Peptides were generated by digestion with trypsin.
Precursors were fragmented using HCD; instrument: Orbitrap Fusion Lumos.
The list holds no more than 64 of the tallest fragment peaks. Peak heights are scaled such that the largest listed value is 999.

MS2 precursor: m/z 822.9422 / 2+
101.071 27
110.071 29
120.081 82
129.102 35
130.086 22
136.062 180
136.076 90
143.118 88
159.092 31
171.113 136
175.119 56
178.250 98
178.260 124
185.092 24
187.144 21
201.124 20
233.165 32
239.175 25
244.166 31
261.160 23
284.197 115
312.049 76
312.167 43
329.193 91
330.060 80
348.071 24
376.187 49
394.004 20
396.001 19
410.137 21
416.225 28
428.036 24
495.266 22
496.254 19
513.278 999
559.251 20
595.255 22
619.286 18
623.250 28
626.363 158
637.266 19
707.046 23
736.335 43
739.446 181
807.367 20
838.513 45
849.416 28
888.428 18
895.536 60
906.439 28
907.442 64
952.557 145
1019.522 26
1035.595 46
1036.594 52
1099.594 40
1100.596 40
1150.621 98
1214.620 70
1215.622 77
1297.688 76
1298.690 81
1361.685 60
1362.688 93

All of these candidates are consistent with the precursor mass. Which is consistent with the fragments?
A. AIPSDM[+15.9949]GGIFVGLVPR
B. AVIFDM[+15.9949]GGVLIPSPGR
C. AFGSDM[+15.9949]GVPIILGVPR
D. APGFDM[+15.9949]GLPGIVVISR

The answer is B.

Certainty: secure
Marked peaks: 120.081 -> immonium F, 143.118 -> a2+, 171.113 -> b2+, 175.119 -> y1+, 185.092 -> PS internal, 233.165 -> IF-CO internal, 261.160 -> IF internal, 284.197 -> b3+, 312.167 -> y3-NH3+, 329.193 -> y3+, 376.187 -> IFD internal, 410.137 -> FDM[+15.9949] internal, 416.225 -> y4+, 495.266 -> y5-H2O+, 496.254 -> y5-NH3+, 513.278 -> y5+, 626.363 -> y6+, 739.446 -> y7+, 807.367 -> b8+, 838.513 -> y8+, 888.428 -> b9-H2O+, 895.536 -> y9+, 906.439 -> b9+, 952.557 -> y10+, 1019.522 -> b10+, 1035.595 -> y11-CH4SO+, 1036.594 -> y11-CH4SO+ M+1, 1099.594 -> y11+, 1100.596 -> y11+ M+1, 1150.621 -> y12-CH4SO+, 1214.620 -> y12+, 1215.622 -> y12+ M+1, 1297.688 -> y13-CH4SO+, 1298.690 -> b13-H2O+, 1361.685 -> y13+, 1362.688 -> y13+ M+1